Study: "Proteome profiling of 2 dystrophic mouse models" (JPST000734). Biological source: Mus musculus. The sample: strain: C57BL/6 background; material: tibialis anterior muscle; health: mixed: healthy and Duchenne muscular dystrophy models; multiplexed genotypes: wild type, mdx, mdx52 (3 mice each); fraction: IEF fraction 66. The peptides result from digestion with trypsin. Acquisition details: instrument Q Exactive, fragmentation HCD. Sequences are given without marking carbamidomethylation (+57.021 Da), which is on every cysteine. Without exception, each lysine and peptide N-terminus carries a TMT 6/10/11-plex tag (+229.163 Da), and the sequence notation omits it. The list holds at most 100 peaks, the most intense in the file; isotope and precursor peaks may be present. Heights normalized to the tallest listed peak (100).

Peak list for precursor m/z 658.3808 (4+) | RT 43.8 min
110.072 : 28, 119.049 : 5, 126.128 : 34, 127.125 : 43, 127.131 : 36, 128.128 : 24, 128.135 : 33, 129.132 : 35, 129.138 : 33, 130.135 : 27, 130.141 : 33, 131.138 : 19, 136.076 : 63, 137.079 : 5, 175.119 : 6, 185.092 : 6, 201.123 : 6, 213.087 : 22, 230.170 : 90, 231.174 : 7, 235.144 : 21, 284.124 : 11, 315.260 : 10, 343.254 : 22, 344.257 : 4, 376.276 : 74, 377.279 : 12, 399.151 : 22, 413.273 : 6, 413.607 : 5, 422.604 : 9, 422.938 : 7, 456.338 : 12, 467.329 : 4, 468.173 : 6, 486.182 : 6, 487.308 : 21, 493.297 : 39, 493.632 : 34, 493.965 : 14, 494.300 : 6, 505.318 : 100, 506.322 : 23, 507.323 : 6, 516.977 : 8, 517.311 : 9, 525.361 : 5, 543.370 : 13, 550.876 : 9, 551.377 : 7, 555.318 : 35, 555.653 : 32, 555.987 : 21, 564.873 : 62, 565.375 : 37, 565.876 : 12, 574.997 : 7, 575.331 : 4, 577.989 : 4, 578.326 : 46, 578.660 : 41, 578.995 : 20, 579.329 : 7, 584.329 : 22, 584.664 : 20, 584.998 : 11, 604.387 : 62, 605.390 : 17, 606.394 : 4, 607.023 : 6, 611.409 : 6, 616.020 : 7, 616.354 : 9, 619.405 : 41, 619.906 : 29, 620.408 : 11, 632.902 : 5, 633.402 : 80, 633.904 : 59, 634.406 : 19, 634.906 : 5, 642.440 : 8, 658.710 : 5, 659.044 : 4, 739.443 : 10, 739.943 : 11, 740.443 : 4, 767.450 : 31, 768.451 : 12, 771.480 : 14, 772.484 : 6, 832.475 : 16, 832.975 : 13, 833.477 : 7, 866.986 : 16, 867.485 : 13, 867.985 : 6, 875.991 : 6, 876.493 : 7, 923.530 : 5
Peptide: ILSVEKHPDADSLYVEK (near certain)
Mods: only the fixed ones
Molecular formula: C111[13C]12H199N24[15N]3O35
Theoretical neutral mass: 2629.4936 Da
Explained intensity: 84%
Protein match: Tyrosine--tRNA ligase, cytoplasmic (Yars1, Q91WQ3)
Organism: Mus musculus
Observed mass: 2629.494 Da
Assignments:
110.072,Imm-H
126.128,reporter
127.125,reporter
127.131,reporter
128.128,reporter
128.135,reporter
129.132,reporter
129.138,reporter
130.135,reporter
130.141,reporter
131.138,reporter
136.076,Imm-Y
137.079,Imm-Y isotope
185.092,int PD-CO
201.123,int LS
213.087,int PD
230.170,intact tag
231.174,intact tag isotope
284.124,int PDA
315.260,a1
343.254,b1
344.257,b1 isotope
376.276,y1
377.279,y1 isotope
399.151,int PDAD
422.604,b7+++
422.938,b7+++ isotope
456.338,b2
486.182,int PDADS
487.308,y2-H2O
493.297,b9+++
493.632,b9+++ isotope
493.965,b9+++ 2nd isotope
494.300,b9+++ 3rd isotope
505.318,y2
506.322,y2 isotope
507.323,y2 2nd isotope
516.977,b10+++
517.311,b10+++ isotope
525.361,b3-H2O
543.370,b3
555.318,b11+++
555.653,b11+++ isotope
555.987,b11+++ 2nd isotope
564.873,b6++
565.375,b6++ isotope
565.876,b6++ 2nd isotope
584.329,b12+++
584.664,b12+++ isotope
584.998,b12+++ 2nd isotope
604.387,y3
605.390,y3 isotope
606.394,y3 2nd isotope
633.402,b7++
633.904,b7++ isotope
634.406,b7++ 2nd isotope
634.906,b7++ 3rd isotope
642.440,b4
739.443,b9++
739.943,b9++ isotope
740.443,b9++ 2nd isotope
767.450,y4
768.451,y4 isotope
771.480,b5
772.484,b5 isotope
832.475,b11++
832.975,b11++ isotope
833.477,b11++ 2nd isotope
866.986,b12-H2O++
867.485,b12-H2O++ isotope
867.985,b12-H2O++ 2nd isotope
875.991,b12++
876.493,b12++ isotope
923.530,b13-H2O++